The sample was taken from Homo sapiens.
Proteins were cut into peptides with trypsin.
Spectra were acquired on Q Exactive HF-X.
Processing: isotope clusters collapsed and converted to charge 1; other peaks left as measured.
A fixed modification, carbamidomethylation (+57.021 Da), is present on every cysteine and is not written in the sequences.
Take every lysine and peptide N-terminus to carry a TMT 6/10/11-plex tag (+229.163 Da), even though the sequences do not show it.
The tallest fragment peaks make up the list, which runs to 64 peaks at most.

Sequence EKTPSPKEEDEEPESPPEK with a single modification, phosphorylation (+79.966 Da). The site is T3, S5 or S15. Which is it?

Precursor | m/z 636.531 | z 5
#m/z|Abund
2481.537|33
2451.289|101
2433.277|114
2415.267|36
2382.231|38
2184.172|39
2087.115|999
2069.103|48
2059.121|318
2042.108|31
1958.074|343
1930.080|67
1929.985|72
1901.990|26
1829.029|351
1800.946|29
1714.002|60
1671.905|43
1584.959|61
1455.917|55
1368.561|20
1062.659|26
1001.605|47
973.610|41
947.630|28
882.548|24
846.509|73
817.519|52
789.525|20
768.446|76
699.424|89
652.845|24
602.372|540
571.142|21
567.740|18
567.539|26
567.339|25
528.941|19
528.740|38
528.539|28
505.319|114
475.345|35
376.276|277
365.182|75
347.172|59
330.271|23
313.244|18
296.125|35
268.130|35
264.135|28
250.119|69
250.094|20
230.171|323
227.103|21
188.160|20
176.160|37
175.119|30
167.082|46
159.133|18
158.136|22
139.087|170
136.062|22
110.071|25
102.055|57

The site turns out to be S15: EKTPSPKEEDEEPES[Phospho]PPEK. The observation of b10 at 1829.029, b11 at 1958.074 and b12 at 2087.115 is consistent with S15 and inconsistent with S5. When tested against b10 at 1829.029, b11 at 1958.074 and b12 at 2087.115, the placement at S15 holds and the placement at T3 does not.

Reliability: 99%
Matched peaks: Imm-E = 102.055; EP internal = 227.103; intact tag = 230.171; y1 = 376.276; y2 = 505.319; y3 = 602.372; y4 = 699.424; y5-H3PO4 = 768.446; a3 = 789.525; b3 = 817.519; a5 = 973.610; b5 = 1001.605; b7 = 1455.917; b8 = 1584.959; b9 = 1714.002; b10 = 1829.029; a11 = 1930.080; b11 = 1958.074; a12 = 2059.121; b12-H2O = 2069.103; b12 = 2087.115; b13 = 2184.172; b15-H3PO4 = 2382.231